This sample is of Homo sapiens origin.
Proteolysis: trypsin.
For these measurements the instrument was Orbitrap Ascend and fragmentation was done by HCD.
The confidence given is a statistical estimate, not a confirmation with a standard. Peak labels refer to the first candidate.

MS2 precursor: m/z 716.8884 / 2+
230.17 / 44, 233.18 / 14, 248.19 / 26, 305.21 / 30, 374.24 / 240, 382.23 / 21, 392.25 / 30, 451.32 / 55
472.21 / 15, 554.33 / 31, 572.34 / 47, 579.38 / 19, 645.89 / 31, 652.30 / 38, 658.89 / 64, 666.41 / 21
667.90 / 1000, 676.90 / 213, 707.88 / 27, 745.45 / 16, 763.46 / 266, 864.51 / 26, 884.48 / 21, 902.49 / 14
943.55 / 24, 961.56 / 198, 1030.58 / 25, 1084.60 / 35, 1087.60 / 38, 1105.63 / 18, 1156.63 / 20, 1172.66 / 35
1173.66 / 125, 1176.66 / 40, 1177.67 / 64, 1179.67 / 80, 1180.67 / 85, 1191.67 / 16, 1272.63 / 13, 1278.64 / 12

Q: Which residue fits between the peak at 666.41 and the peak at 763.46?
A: The gap amounts to 97.05; the matching residue is proline (P) at residue mass 97.05.

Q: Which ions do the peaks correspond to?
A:
ion	m/z
y_1	451.32
y_2	579.38
y_3	666.41
y_4	763.46
y_4^2	382.23
y_5	864.51
y_6	961.56
b_1	472.21
y_4-18	745.45
y_6-18	943.55
b_3-98	572.34
b_3-18	652.30
b_6-98	884.48
parent-98^2	667.90
parent-18^2	707.88
intact tag	305.21

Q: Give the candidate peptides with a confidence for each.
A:
* [TMTpro]-S[Phospho]PTPSQK[TMTpro], 0.99

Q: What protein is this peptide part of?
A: E3 ubiquitin-protein ligase PDZRN3 (PDZRN3, Q9UPQ7), residues 848 to 854.

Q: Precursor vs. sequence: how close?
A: +0.2 ppm, based on a calculated m/z of 716.8883.